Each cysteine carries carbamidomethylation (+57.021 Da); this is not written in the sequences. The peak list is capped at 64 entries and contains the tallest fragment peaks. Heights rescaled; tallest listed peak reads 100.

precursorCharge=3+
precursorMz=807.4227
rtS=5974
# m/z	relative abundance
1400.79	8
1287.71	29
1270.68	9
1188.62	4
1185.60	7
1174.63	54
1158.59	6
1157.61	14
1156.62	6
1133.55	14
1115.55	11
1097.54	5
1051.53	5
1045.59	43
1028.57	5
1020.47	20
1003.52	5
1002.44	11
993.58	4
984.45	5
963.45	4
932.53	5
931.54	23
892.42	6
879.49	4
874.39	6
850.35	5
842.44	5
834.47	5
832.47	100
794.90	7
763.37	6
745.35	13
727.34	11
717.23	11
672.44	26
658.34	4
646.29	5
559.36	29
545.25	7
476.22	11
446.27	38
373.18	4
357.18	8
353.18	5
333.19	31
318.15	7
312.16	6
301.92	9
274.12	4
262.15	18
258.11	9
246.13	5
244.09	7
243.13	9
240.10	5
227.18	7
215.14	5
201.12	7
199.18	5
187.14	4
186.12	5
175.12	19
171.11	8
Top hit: GLM[Oxidation]GTSTVEQLLENVCLLLASR, 99%
Monoisotopic mass: 2419.2451 Da; Precursor error: +0.5 ppm; Bond coverage: 16 of 21; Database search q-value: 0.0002; From protein: RRP12-like protein (RRP12, Q5JTH9); Organism: Homo sapiens; Measured neutral mass: 2419.246 Da; Stretches of unproven order: G1-L2, G4-T5, S6-V8, E9-Q10
Peaks accounted for: 171.11 [b2]; 175.12 [y1]; 199.18 [internal LL-CO]; 201.12 [internal TV]; 215.14 [internal LE-CO]; 227.18 [internal LL]; 240.10 [internal EQ-H2O]; 243.13 [internal LE]; 244.09 [internal EN]; 246.13 [internal CL-CO]; 258.11 [internal EQ]; 262.15 [y2]; 274.12 [internal CL]; 318.15 [b3]; 333.19 [y3]; 357.18 [internal VEQ]; 446.27 [y4]; 476.22 [b5]; 559.36 [y5]; 646.29 [b7-H2O]; 672.44 [y6]; 745.35 [b8-H2O]; 763.37 [b8]; 832.47 [y7]; 874.39 [b9-H2O]; 931.54 [y8]; 1020.47 [b10]; 1028.57 [y9-NH3]; 1045.59 [y9]; 1115.55 [b11-H2O]; 1133.55 [b11]; 1156.62 [y10-H2O]; 1174.63 [y10]; 1270.68 [y11-NH3]; 1287.71 [y11]; 1400.79 [y12]

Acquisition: Material from Homo sapiens was analysed. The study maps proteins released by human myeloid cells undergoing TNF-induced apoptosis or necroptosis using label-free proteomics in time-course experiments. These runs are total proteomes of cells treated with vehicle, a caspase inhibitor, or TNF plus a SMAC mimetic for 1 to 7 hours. The sample: treatment: vehicle (DMSO); time: 7 h; method: label-free. The digest was prepared with trypsin. For these spectra the fragmentation method was HCD.